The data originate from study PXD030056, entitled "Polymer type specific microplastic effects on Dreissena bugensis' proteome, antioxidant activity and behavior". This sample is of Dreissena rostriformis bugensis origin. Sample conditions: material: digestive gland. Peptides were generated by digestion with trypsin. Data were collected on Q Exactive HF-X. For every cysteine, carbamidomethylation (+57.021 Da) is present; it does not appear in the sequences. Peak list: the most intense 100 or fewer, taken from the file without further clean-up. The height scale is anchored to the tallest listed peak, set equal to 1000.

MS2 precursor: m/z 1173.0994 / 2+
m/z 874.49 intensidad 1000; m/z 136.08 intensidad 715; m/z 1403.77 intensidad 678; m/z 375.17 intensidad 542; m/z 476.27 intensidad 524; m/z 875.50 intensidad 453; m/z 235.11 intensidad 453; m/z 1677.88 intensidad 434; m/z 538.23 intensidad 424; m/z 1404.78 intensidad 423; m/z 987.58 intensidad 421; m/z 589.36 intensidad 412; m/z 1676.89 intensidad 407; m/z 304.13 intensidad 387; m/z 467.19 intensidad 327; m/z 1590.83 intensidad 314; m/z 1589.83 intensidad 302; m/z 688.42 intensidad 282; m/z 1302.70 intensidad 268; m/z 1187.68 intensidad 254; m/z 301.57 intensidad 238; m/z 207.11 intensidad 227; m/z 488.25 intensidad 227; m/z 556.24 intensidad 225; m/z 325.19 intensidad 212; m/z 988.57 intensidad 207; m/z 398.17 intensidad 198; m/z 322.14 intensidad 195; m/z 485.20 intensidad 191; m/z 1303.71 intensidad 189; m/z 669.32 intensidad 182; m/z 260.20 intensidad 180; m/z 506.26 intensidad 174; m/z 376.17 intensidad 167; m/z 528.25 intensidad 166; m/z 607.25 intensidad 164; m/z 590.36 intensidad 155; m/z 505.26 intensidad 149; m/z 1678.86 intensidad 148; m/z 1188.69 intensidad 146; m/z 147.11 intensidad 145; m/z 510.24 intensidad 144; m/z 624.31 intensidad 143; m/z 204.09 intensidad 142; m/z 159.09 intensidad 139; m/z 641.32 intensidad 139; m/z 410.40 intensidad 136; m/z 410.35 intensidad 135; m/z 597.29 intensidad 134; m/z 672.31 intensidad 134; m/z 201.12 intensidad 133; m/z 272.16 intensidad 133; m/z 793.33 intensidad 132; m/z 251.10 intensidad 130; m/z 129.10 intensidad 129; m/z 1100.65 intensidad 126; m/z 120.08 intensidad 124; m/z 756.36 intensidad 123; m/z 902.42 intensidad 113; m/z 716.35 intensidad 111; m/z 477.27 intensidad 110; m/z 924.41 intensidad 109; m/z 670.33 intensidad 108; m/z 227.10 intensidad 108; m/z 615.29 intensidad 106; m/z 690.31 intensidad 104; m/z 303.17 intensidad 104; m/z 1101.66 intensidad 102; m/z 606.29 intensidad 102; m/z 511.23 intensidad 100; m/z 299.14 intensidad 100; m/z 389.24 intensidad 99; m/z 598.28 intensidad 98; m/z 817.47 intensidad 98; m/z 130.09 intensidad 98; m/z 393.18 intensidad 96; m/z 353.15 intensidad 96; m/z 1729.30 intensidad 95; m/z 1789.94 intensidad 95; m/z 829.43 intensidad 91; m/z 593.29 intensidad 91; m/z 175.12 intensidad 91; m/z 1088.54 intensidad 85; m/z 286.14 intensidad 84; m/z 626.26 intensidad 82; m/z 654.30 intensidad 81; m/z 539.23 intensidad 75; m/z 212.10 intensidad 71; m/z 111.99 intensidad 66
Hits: {"AYYSALSWTDSLIGEVLSELK": "almost certain"}
Calculated monoisotopic mass: 2344.1838 Da; Backbone bonds with an ion: 19 of 20; Observed mass: 2344.184 Da
Peak labels: 129.10 is y1-H2O, 130.09 is y1-NH3, 136.08 is Imm-Y, 147.11 is y1, 159.09 is Imm-W, 201.12 is internal LS, 207.11 is a2, 235.11 is b2, 251.10 is internal YS, 260.20 is y2, 272.16 is internal SAL, 286.14 is internal GEV, 304.13 is internal YSA-H2O, 322.14 is internal YSA, 375.17 is internal SWT, 389.24 is y3, 398.17 is b3, 467.19 is b4-H2O, 476.27 is y4, 477.27 is y4 iso1, 485.20 is b4, 488.25 is internal LSWT, 528.25 is a5, 538.23 is b5-H2O, 539.23 is b5-H2O iso1, 556.24 is b5, 589.36 is y5, 590.36 is y5 iso1, 669.32 is b6, 670.33 is b6 iso1, 688.42 is y6, 756.36 is b7, 817.47 is y7, 874.49 is y8, 875.50 is y8 iso1, 924.41 is b8-H2O, 987.58 is y9, 988.57 is y9 iso1, 1100.65 is y10, 1101.66 is y10 iso1, 1187.68 is y11, 1188.69 is y11 iso1, 1302.70 is y12, 1303.71 is y12 iso1, 1403.77 is y13, 1404.78 is y13 iso1, 1589.83 is y14, 1590.83 is y14 iso1, 1676.89 is y15, 1789.94 is y16